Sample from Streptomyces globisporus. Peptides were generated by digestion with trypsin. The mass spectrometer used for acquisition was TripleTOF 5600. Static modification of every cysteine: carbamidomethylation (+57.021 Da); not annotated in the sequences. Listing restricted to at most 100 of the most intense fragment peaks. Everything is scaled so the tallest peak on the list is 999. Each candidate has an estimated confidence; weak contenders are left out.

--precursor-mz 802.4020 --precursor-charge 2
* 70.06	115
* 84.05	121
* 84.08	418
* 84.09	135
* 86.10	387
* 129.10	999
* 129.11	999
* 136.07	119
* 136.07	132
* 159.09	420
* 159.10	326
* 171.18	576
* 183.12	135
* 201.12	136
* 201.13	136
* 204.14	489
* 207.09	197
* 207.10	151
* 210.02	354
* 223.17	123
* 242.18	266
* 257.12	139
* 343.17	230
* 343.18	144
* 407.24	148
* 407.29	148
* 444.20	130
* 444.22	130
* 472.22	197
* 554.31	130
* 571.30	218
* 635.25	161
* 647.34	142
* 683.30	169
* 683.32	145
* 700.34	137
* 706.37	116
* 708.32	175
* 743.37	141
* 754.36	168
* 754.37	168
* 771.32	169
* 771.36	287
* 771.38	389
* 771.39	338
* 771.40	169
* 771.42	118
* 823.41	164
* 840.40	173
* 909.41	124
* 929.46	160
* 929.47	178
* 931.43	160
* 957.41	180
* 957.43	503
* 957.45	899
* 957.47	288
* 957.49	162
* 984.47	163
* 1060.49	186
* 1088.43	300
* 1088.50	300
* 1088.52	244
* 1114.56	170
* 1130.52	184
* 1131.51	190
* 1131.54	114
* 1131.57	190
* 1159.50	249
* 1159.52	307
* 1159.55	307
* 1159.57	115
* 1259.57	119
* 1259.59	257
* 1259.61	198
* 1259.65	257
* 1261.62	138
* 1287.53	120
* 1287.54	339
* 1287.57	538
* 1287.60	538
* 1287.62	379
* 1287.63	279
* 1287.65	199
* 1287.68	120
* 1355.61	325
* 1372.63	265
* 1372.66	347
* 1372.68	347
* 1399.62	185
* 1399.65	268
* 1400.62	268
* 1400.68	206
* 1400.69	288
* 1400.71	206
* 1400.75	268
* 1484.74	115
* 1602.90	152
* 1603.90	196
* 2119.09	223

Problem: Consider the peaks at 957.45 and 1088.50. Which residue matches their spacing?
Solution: Gap 131.05: methionine (M), residue mass 131.04.

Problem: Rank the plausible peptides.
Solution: RADEVEAWMAQLKG (confidence 0.99)

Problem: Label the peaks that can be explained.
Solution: 84.08: imm(K-NH3), 159.09: imm(W), 204.14: y2, 343.17: b3, 444.22: y8-NH3++, 472.22: b4, 571.30: b5, 647.34: y6, 683.30: b6-NH3, 700.34: b6, 754.36: b7-NH3, 771.36: b7, 929.46: a8, 957.45: b8, 1060.49: a9, 1088.50: b9, 1114.56: y10-H2O, 1159.52: b10, 1259.59: a11, 1261.62: y11, 1287.57: b11, 1372.68: a12, 1400.68: b12